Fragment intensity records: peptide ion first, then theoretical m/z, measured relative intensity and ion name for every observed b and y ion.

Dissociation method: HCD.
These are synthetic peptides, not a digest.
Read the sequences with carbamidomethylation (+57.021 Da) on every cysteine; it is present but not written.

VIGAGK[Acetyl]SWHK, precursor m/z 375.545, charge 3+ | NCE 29
Peak: 147.113, Intensity: 70 <y1>; Peak: 213.160, Intensity: 20 <b2>; Peak: 284.172, Intensity: 69 <y2>; Peak: 364.198, Intensity: 10 <y5²⁺>; Peak: 392.709, Intensity: 71 <y6²⁺>
Peak: 428.227, Intensity: 54 <y7²⁺>; Peak: 456.738, Intensity: 63 <y8²⁺>; Peak: 470.251, Intensity: 23 <y3>; Peak: 557.283, Intensity: 85 <y4>; Peak: 727.389, Intensity: 19 <y5>
Peak: 784.410, Intensity: 100 <y6>; Peak: 855.447, Intensity: 9 <y7>; Peak: 912.469, Intensity: 54 <y8>

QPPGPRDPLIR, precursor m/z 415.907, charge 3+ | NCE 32
Peak: 175.119, Intensity: 20 <y1>; Peak: 249.674, Intensity: 2 <y4²⁺>; Peak: 288.203, Intensity: 4 <y2>; Peak: 401.287, Intensity: 2 <y3>; Peak: 433.764, Intensity: 9 <y7²⁺>
Peak: 462.275, Intensity: 26 <y8²⁺>; Peak: 498.340, Intensity: 64 <y4>; Peak: 510.801, Intensity: 100 <y9²⁺>; Peak: 559.327, Intensity: 2 <y10²⁺>; Peak: 613.367, Intensity: 3 <y5>

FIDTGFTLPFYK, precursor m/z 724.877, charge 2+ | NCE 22
Peak: 147.113, Intensity: 6 <y1>; Peak: 261.160, Intensity: 50 <b2>; Peak: 310.176, Intensity: 5 <y2>; Peak: 376.187, Intensity: 26 <b3>; Peak: 457.245, Intensity: 2 <y3>
Peak: 477.234, Intensity: 16 <b4>; Peak: 534.256, Intensity: 9 <b5>; Peak: 554.297, Intensity: 57 <y4>; Peak: 594.800, Intensity: 4 <y10²⁺>; Peak: 651.342, Intensity: 2 <y11²⁺>
Peak: 667.381, Intensity: 13 <y5>; Peak: 681.324, Intensity: 8 <b6>; Peak: 768.429, Intensity: 26 <y6>; Peak: 782.372, Intensity: 6 <b7>; Peak: 895.456, Intensity: 11 <b8>
Peak: 915.497, Intensity: 20 <y7>; Peak: 972.519, Intensity: 34 <y8>; Peak: 1073.567, Intensity: 24 <y9>; Peak: 1188.594, Intensity: 100 <y10>; Peak: 1301.678, Intensity: 3 <y11>
Peak: 1302.641, Intensity: 3 <b11>

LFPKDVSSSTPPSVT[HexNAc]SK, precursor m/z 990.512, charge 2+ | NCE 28
Peak: 234.145, Intensity: 24 <y2>; Peak: 261.160, Intensity: 42 <b2>; Peak: 486.307, Intensity: 6 <b4>; Peak: 538.272, Intensity: 7 <y3>; Peak: 601.334, Intensity: 32 <b5>
Peak: 700.403, Intensity: 86 <b6>; Peak: 787.435, Intensity: 29 <b7>; Peak: 821.425, Intensity: 8 <y6>; Peak: 860.436, Intensity: 100 <y15²⁺>; Peak: 874.467, Intensity: 9 <b8>
Peak: 918.478, Intensity: 63 <y7>; Peak: 961.499, Intensity: 10 <b9>; Peak: 1062.547, Intensity: 92 <b10>; Peak: 1280.622, Intensity: 12 <y11>; Peak: 1442.753, Intensity: 10 <b14>
Peak: 1494.717, Intensity: 9 <y13>

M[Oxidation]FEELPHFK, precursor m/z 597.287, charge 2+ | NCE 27
Peak: 147.113, Intensity: 11 <y1>; Peak: 294.181, Intensity: 28 <y2>; Peak: 295.111, Intensity: 47 <b2>; Peak: 424.154, Intensity: 35 <b3>; Peak: 431.240, Intensity: 14 <y3>
Peak: 450.235, Intensity: 2 <y7²⁺>; Peak: 450.700, Intensity: 5 <b7²⁺>; Peak: 523.769, Intensity: 4 <y8²⁺>; Peak: 524.234, Intensity: 2 <b8²⁺>; Peak: 528.293, Intensity: 100 <y4>
Peak: 553.196, Intensity: 26 <b4>; Peak: 641.377, Intensity: 26 <y5>; Peak: 666.280, Intensity: 12 <b5>; Peak: 763.333, Intensity: 1 <b6>; Peak: 770.420, Intensity: 39 <y6>
Peak: 899.462, Intensity: 64 <y7>; Peak: 1046.531, Intensity: 16 <y8>

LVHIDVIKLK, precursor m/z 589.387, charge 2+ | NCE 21
Peak: 147.113, Intensity: 7 <y1>; Peak: 213.160, Intensity: 6 <b2>; Peak: 260.197, Intensity: 4 <y2>; Peak: 350.219, Intensity: 19 <b3>; Peak: 388.292, Intensity: 2 <y3>
Peak: 463.303, Intensity: 7 <b4>; Peak: 483.311, Intensity: 100 <y8²⁺>; Peak: 501.376, Intensity: 2 <y4>; Peak: 532.845, Intensity: 8 <y9²⁺>; Peak: 578.330, Intensity: 6 <b5>
Peak: 600.444, Intensity: 2 <y5>; Peak: 715.471, Intensity: 12 <y6>; Peak: 790.482, Intensity: 4 <b7>; Peak: 828.555, Intensity: 16 <y7>; Peak: 918.577, Intensity: 5 <b8>
Peak: 965.614, Intensity: 11 <y8>; Peak: 1031.661, Intensity: 2 <b9>

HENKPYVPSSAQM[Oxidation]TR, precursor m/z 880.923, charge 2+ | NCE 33
Peak: 175.119, Intensity: 5 <y1>; Peak: 267.109, Intensity: 98 <b2>; Peak: 381.152, Intensity: 26 <b3>; Peak: 509.247, Intensity: 65 <b4>; Peak: 690.851, Intensity: 3 <y12²⁺>
Peak: 747.872, Intensity: 7 <y13²⁺>; Peak: 769.363, Intensity: 8 <b6>; Peak: 812.393, Intensity: 8 <y14²⁺>; Peak: 868.431, Intensity: 40 <b7>; Peak: 893.415, Intensity: 76 <y8>
Peak: 992.483, Intensity: 13 <y9>; Peak: 1155.546, Intensity: 8 <y10>; Peak: 1252.599, Intensity: 100 <y11>; Peak: 1380.694, Intensity: 10 <y12>; Peak: 1494.737, Intensity: 14 <y13>

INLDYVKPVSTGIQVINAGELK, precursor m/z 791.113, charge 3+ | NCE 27
Peak: 147.113, Intensity: 7 <y1>; Peak: 228.134, Intensity: 77 <b2>; Peak: 260.197, Intensity: 12 <y2>; Peak: 341.218, Intensity: 16 <b3>; Peak: 372.716, Intensity: 3 <y7²⁺>
Peak: 446.261, Intensity: 12 <y4>; Peak: 456.245, Intensity: 12 <b4>; Peak: 486.280, Intensity: 6 <y9²⁺>; Peak: 517.298, Intensity: 16 <y5>; Peak: 571.332, Intensity: 4 <y11²⁺>
Peak: 619.309, Intensity: 7 <b5>; Peak: 631.341, Intensity: 50 <y6>; Peak: 644.351, Intensity: 6 <b12²⁺>; Peak: 700.893, Intensity: 7 <b13²⁺>; Peak: 718.377, Intensity: 21 <b6>
Peak: 744.425, Intensity: 100 <y7>; Peak: 763.433, Intensity: 10 <y15²⁺>; Peak: 764.922, Intensity: 8 <b14²⁺>; Peak: 814.456, Intensity: 8 <b15²⁺>; Peak: 827.480, Intensity: 19 <y16²⁺>
Peak: 843.493, Intensity: 81 <y8>; Peak: 846.472, Intensity: 3 <b7>; Peak: 877.015, Intensity: 8 <y17²⁺>; Peak: 958.546, Intensity: 11 <y18²⁺>; Peak: 971.552, Intensity: 72 <y9>
Peak: 1016.060, Intensity: 22 <y19²⁺>; Peak: 1042.593, Intensity: 10 <b9>; Peak: 1072.602, Intensity: 31 <y20²⁺>; Peak: 1084.636, Intensity: 8 <y10>; Peak: 1129.625, Intensity: 22 <b10>
Peak: 1141.658, Intensity: 9 <y11>; Peak: 1230.673, Intensity: 5 <b11>; Peak: 1242.705, Intensity: 5 <y12>; Peak: 1287.694, Intensity: 28 <b12>; Peak: 1329.737, Intensity: 7 <y13>
Peak: 1400.778, Intensity: 16 <b13>; Peak: 1525.858, Intensity: 19 <y15>; Peak: 1528.837, Intensity: 5 <b14>